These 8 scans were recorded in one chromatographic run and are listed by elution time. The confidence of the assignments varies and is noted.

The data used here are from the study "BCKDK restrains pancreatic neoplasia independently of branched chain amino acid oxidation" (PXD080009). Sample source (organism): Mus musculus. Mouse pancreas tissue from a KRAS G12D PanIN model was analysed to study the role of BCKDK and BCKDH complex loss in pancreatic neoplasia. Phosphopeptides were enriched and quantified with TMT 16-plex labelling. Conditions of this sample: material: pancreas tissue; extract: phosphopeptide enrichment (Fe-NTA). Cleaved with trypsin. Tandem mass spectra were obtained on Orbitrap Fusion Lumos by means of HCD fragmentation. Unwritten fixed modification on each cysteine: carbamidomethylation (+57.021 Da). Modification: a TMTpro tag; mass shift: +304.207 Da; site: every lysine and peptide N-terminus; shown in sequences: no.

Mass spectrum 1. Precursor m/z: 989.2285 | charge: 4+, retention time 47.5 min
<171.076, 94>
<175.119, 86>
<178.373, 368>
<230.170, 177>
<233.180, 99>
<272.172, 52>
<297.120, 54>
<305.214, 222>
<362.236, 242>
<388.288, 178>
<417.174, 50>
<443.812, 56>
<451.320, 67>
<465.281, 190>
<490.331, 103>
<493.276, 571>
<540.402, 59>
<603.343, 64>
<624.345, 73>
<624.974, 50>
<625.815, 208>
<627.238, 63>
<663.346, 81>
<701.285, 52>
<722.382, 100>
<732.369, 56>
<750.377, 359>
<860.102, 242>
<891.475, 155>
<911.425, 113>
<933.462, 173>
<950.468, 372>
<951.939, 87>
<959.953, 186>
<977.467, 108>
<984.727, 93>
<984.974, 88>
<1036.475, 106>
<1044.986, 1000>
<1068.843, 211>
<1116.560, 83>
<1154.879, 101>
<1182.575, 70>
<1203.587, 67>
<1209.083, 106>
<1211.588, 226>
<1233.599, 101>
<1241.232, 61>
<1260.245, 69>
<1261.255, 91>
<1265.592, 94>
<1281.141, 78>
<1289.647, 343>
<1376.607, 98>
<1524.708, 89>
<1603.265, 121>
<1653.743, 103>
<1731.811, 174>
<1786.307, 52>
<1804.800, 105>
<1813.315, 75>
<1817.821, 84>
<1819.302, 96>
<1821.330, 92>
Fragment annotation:
* 171.076 = internal-P[Oxidation]G
* 175.119 = y(1)
* 272.172 = y(2)
* 305.214 = whole tag
* 362.236 = b(1)
* 465.281 = a(2)
* 490.331 = internal-GK
* 493.276 = b(2)
* 625.815 = y(13) 2+
* 663.346 = b(4)
* 722.382 = a(5)
* 732.369 = b(5)-H2O
* 750.377 = b(5)
* 860.102 = y(24) 3+
* 911.425 = y(19) 2+
* 933.462 = b(14) 2+
* 950.468 = y(10)
* 959.953 = y(20) 2+
* 977.467 = b(8)
* 984.727 = precursor-H2O 4+
* 984.974 = precursor-NH3 4+
* 1036.475 = y(22)-NH3 2+
* 1044.986 = y(22) 2+
* 1068.843 = y(31) 3+
* 1233.599 = y(13)-NH3
* 1281.141 = y(24)-NH3 2+
* 1289.647 = y(24) 2+
* 1376.607 = b(12)
Best candidate: GMP[Oxidation]GSP[Oxidation]GGP[Oxidation]GNDGKP[Oxidation]GPP[Oxidation]GSQGESGRP[Oxidation]GP[Oxidation]PGPSGPR [0.40]
Observed mass: 3952.885 Da

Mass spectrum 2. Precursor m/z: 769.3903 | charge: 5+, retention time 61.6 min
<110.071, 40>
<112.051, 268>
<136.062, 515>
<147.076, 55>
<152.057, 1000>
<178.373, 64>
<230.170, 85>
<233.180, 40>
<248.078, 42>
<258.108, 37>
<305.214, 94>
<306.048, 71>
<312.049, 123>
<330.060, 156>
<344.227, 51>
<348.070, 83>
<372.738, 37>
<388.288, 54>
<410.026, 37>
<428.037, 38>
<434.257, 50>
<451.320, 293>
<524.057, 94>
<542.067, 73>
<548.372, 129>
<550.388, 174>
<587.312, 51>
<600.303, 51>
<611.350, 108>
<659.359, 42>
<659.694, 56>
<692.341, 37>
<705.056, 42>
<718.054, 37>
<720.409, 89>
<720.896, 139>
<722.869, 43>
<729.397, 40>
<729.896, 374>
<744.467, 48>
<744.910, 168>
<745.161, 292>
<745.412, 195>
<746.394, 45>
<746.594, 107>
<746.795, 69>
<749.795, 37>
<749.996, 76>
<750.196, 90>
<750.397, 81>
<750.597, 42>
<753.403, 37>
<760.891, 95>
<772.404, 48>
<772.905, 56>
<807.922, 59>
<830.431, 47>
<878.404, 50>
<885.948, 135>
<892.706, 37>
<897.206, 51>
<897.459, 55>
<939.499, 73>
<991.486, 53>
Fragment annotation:
* 110.071 = immonium H
* 305.214 = whole tag
* 344.227 = y(3) 2+
* 372.738 = y(4) 2+
* 451.320 = y(1)
* 550.388 = y(2)
* 587.312 = b(9) 2+
* 722.869 = b(12) 2+
* 744.467 = y(4)
* 749.795 = precursor-H3PO4 5+
* 749.996 = precursor-H3PO4 5+ isotope
* 750.196 = precursor-H3PO4 5+ 2nd isotope
* 750.397 = precursor-H3PO4 5+ 3rd isotope
* 772.404 = b(13) 2+
* 772.905 = b(13) 2+ isotope
* 807.922 = b(14) 2+
* 885.948 = b(16)-H3PO4 2+
Best candidate: GEATAERPGEAAVASS[Phospho]PSKAN[Deamidated]GQENGHVK [0.50]; GEATAERPGEAAVASS[Phospho]PSKANGQEN[Deamidated]GHVK [0.35]
Observed mass: 3841.915 Da

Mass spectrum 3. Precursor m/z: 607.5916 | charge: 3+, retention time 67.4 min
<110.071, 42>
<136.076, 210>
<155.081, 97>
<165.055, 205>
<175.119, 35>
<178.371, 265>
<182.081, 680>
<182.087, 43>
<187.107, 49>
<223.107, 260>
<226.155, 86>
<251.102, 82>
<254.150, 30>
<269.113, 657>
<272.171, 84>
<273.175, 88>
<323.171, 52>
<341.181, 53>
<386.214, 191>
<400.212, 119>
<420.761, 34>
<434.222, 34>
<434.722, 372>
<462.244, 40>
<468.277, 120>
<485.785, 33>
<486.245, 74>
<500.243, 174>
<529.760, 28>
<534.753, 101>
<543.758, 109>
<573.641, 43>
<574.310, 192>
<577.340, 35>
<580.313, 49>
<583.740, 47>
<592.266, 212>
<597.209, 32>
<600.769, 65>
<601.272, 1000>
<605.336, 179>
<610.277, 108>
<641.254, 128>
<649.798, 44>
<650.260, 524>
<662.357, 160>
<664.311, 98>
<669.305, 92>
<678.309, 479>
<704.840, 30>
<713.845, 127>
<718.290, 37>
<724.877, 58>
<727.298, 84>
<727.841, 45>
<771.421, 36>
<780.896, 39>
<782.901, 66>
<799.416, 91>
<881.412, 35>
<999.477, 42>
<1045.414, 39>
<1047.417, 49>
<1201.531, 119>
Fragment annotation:
* 110.071 = immonium H
* 136.076 = immonium Y
* 155.081 = internal-PG
* 182.081 = y(1)
* 187.107 = internal-VS
* 251.102 = y(2)-H2O
* 254.150 = internal-PGV
* 269.113 = y(2)
* 341.181 = internal-PGVS
* 400.212 = b(4) 2+
* 434.722 = b(5)-H3PO4 2+
* 468.277 = b(1)
* 500.243 = b(6)-H3PO4 2+
* 543.758 = b(7)-H3PO4 2+
* 577.340 = a(2)
* 583.740 = b(7)-H2O 2+
* 601.272 = b(8)-H3PO4 2+
* 605.336 = b(2)
* 641.254 = b(8)-H2O 2+
* 649.798 = b(9)-H3PO4 2+
* 650.260 = b(8) 2+
* 662.357 = b(3)
* 678.309 = b(10)-H3PO4 2+
* 718.290 = b(10)-H2O 2+
* 727.298 = b(10) 2+
* 727.841 = b(11)-H3PO4 2+
* 771.421 = a(4)
* 799.416 = b(4)
* 999.477 = b(6)-H3PO4
* 1201.531 = b(8)-H3PO4
Best candidate: YHGHS[Phospho]MSDPGVSY [0.99]
Explained intensity: 66% | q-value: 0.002 | Observed mass: 1819.753 Da | Order not fixed by the main ion series: S5-D8, P9-G10

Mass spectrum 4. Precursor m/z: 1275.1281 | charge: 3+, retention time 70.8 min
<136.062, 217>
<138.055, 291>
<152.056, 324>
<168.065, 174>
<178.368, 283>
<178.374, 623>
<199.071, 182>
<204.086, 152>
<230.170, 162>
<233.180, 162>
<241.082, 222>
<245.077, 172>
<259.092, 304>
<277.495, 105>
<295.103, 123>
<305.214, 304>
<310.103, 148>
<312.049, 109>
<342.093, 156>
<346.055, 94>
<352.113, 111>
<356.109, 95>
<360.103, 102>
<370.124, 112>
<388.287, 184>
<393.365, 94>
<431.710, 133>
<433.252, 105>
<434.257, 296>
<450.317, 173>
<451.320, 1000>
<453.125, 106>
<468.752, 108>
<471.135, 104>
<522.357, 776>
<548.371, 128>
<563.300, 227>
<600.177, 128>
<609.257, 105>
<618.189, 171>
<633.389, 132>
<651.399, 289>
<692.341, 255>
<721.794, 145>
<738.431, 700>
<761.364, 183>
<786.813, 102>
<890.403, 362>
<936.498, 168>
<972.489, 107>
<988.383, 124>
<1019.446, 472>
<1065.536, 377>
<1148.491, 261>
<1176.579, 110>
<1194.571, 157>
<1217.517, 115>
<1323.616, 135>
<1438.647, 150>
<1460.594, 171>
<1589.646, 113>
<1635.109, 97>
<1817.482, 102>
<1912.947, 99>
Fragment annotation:
* 241.082 = internal-EE-H2O
* 245.077 = internal-ED
* 259.092 = internal-EE
* 305.214 = whole tag
* 342.093 = internal-EDD-H2O
* 360.103 = internal-EDD
* 434.257 = b(1)
* 451.320 = y(1)
* 468.752 = y(6)-H3PO4 2+
* 522.357 = y(2)
* 563.300 = b(2)
* 633.389 = y(3)-H2O
* 651.399 = y(3)
* 692.341 = b(3)
* 738.431 = y(4)
* 761.364 = b(4)-H3PO4
* 890.403 = b(5)-H3PO4
* 936.498 = y(6)-H3PO4
* 988.383 = b(5)
* 1019.446 = b(6)-H3PO4
* 1065.536 = y(7)-H3PO4
* 1148.491 = b(7)-H3PO4
* 1194.571 = y(8)-H3PO4
* 1323.616 = y(9)-H3PO4
* 1438.647 = y(10)-H3PO4
Best candidate: EEES[Phospho]EEES[Phospho]NEEEEEDDEEES[Phospho]ESEAK [0.98]
Explained intensity: 55% | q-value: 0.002 | Observed mass: 3822.362 Da | Order not fixed by the main ion series: S4-E5, E6-E21

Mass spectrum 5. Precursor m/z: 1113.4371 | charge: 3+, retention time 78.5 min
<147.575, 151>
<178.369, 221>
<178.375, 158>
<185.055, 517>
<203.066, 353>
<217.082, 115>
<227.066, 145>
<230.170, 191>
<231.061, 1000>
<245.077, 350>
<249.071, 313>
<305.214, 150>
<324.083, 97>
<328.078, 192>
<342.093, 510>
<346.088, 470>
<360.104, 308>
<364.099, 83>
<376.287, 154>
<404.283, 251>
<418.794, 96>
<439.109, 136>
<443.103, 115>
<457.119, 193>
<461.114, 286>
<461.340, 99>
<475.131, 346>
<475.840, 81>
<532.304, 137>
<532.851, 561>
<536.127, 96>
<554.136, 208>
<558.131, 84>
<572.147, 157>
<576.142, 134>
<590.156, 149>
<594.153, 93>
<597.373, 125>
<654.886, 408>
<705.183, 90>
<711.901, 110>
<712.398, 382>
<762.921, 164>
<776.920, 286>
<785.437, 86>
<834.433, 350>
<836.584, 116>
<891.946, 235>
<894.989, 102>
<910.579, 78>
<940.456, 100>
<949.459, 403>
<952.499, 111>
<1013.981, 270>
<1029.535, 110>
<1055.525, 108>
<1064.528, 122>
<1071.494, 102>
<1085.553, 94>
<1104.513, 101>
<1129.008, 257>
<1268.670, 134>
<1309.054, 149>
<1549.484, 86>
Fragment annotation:
* 217.082 = internal-DE-CO
* 227.066 = internal-DE-H2O
* 231.061 = y(2)-H2O
* 245.077 = internal-DE
* 249.071 = y(2)
* 305.214 = whole tag
* 342.093 = internal-DED-H2O
* 346.088 = y(3)-H2O
* 360.104 = internal-DED
* 364.099 = y(3)
* 376.287 = a(1)
* 404.283 = b(1)
* 418.794 = b(2) 2+
* 461.114 = y(4)-H2O
* 475.131 = internal-DEDD
* 532.851 = b(4) 2+
* 576.142 = y(5)-H2O
* 594.153 = y(5)
* 597.373 = b(5) 2+
* 654.886 = b(6) 2+
* 705.183 = y(6)-H2O
* 712.398 = b(7) 2+
* 776.920 = b(8) 2+
* 834.433 = b(9) 2+
* 836.584 = b(2)
* 891.946 = b(10) 2+
* 940.456 = b(11)-H2O 2+
* 949.459 = b(11) 2+
* 1013.981 = b(12) 2+
* 1071.494 = b(13) 2+
* 1129.008 = b(14) 2+
Best candidate: VKLDEDDEDDDEDDEDDEDDDDD [0.99]
Explained intensity: 63% | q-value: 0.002 | Observed mass: 3337.289 Da | Order not fixed by the main ion series: L3-D4, E15-E18

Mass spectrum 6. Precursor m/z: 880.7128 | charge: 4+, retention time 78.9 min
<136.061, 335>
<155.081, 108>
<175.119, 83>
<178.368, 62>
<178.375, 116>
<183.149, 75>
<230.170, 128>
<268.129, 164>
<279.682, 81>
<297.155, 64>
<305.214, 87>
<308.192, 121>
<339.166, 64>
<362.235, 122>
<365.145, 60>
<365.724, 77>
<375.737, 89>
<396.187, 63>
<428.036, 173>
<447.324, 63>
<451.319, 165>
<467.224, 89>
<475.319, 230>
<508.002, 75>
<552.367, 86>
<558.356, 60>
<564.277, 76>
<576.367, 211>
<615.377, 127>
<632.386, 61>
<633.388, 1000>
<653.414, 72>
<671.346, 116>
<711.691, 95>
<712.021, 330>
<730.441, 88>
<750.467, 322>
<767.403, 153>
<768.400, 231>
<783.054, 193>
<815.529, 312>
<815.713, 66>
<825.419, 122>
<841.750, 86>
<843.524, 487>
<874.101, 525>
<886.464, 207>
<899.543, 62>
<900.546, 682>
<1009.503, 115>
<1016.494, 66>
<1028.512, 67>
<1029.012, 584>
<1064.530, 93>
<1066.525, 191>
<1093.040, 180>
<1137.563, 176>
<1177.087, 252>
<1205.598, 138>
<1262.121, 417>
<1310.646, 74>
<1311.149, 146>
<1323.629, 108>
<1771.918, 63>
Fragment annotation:
* 155.081 = internal-GP
* 175.119 = y(1)
* 268.129 = internal-GPP[Oxidation]
* 305.214 = whole tag
* 339.166 = internal-PSGP
* 362.235 = b(1)
* 447.324 = a(2)
* 475.319 = b(2)
* 558.356 = b(3)-H2O
* 576.367 = b(3)
* 615.377 = b(4)-H2O
* 633.388 = b(4)
* 671.346 = y(7)
* 730.441 = b(5)
* 768.400 = y(8)
* 815.529 = a(6)
* 825.419 = y(9)
* 841.750 = y(25) 3+
* 843.524 = b(6)
* 874.101 = y(26) 3+
* 900.546 = b(7)
* 1009.503 = y(11)
* 1066.525 = y(12)
* 1137.563 = y(13)
* 1177.087 = y(23) 2+
* 1205.598 = y(24) 2+
* 1262.121 = y(25) 2+
* 1310.646 = y(26) 2+
* 1311.149 = y(26) 2+ isotope
* 1323.629 = y(15)
Best candidate: GLTGPIGPP[Oxidation]GP[Oxidation]AGAP[Oxidation]GDKGEAGPSGPP[Oxidation]GPTGAR [0.55]; GLTGPIGPP[Oxidation]GPAGAP[Oxidation]GDKGEAGP[Oxidation]SGPP[Oxidation]GPTGAR [0.10]
Observed mass: 3518.822 Da

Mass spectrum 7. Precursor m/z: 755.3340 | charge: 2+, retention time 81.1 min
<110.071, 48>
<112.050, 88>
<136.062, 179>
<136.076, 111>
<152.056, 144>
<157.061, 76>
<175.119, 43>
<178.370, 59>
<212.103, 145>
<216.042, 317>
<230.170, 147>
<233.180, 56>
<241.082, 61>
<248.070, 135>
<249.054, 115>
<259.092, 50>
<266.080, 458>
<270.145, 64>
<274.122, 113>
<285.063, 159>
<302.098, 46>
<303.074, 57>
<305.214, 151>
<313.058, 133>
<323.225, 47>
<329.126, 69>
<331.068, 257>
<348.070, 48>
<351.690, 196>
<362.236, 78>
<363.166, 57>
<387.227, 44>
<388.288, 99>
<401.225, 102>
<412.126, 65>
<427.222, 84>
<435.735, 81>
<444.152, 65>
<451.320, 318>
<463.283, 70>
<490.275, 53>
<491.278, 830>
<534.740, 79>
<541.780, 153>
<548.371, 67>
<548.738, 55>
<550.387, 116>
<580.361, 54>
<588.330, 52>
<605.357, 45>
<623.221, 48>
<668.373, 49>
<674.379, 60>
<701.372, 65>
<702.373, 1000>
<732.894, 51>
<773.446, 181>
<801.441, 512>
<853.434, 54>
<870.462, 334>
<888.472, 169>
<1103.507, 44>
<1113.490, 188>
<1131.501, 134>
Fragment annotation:
* 136.076 = immonium Y
* 212.103 = internal-PN
* 216.042 = immonium Y(ph)
* 248.070 = y(2)-H2O
* 266.080 = y(2)
* 274.122 = internal-IC
* 303.074 = internal-SY[Phospho]-CO
* 305.214 = whole tag
* 313.058 = internal-SY[Phospho]-H2O
* 331.068 = internal-SY[Phospho]
* 362.236 = b(1)
* 444.152 = internal-SY[Phospho]I
* 463.283 = a(2)
* 491.278 = b(2)
* 588.330 = b(3)
* 674.379 = a(4)
* 702.373 = b(4)
* 773.446 = a(5)
* 801.441 = b(5)
* 870.462 = b(6)-H2O
* 888.472 = b(6)
* 1103.507 = a(7)
* 1113.490 = b(7)-H2O
* 1131.501 = b(7)
Best candidate: GEPNVSY[Phospho]ICS [0.90]; GEPNVS[Phospho]YICS [0.10]
Explained intensity: 62% | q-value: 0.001 | Observed mass: 1508.653 Da | Order not fixed by the main ion series: C9-S10

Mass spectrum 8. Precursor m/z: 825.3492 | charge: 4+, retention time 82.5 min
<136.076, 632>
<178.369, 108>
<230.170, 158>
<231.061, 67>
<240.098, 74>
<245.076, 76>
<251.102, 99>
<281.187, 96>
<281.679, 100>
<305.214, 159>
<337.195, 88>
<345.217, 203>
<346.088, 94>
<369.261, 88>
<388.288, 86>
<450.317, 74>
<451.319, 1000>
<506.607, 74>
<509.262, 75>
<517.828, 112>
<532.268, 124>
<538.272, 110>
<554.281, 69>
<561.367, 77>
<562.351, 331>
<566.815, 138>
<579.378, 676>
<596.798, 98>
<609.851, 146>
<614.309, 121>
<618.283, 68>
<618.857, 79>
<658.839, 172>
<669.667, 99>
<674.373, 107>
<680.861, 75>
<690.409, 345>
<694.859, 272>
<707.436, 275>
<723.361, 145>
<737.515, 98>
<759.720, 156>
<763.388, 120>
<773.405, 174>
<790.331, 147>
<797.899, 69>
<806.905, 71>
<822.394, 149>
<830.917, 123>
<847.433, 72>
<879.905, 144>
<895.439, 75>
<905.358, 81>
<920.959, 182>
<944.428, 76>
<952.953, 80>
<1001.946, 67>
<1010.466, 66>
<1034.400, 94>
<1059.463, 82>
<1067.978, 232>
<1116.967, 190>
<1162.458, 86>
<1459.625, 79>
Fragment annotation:
* 136.076 = immonium Y
* 231.061 = internal-DD
* 245.076 = internal-DE
* 281.679 = y(2)-NH3 2+
* 305.214 = whole tag
* 346.088 = internal-DDD
* 369.261 = b(1) 2+
* 451.319 = y(1)
* 517.828 = b(4)-H3PO4 2+
* 561.367 = y(2)-H2O
* 562.351 = y(2)-NH3
* 566.815 = b(4) 2+
* 579.378 = y(2)
* 658.839 = b(6)-H3PO4 2+
* 690.409 = y(3)-NH3
* 707.436 = y(3)
* 723.361 = b(7)-H3PO4 2+
* 737.515 = b(1)
Best candidate: KS[Phospho]LDS[Phospho]DES[Phospho]EDEDDDYQQK [0.50]; KS[Phospho]LDS[Phospho]DESEDEDDDY[Phospho]QQK [0.35]
Observed mass: 3297.368 Da